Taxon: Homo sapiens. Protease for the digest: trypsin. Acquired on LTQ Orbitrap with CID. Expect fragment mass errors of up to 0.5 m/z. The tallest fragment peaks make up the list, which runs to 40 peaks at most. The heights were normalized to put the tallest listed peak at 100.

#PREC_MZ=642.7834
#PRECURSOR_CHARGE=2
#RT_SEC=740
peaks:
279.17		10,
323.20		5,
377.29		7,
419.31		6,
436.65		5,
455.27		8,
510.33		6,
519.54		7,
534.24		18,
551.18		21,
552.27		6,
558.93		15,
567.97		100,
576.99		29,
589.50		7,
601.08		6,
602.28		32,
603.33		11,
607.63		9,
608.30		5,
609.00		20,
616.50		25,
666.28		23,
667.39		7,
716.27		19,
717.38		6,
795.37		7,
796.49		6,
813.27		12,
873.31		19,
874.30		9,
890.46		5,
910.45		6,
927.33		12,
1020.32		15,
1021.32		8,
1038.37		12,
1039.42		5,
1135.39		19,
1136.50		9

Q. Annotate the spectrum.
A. 377.29 = y3-H2O; 455.27 = b4-NH3 or y7-H2O++; 534.24 = y4-NH3; 551.18 = y4; 552.27 = y4 13C; 567.97 = b9-H2O++; 576.99 = b9++; 601.08 = b5-H2O; 602.28 = b5-NH3; 603.33 = b5-NH3 13C; 666.28 = y5; 667.39 = y5 13C; 716.27 = b6-H2O; 717.38 = b6-H2O 13C; 795.37 = y6-H2O; 813.27 = y6; 873.31 = b7-NH3; 874.30 = b7-NH3 13C; 890.46 = b7; 910.45 = y7-NH3; 927.33 = y7; 1020.32 = b8-NH3; 1021.32 = b8-NH3 13C; 1038.37 = y8-NH3; 1039.42 = y8-NH3 13C; 1135.39 = b9-NH3; 1136.50 = b9-NH3 13C

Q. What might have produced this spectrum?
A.
- QTQNFDRFDN	near certain

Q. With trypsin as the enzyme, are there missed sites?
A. 1 in total, after R7.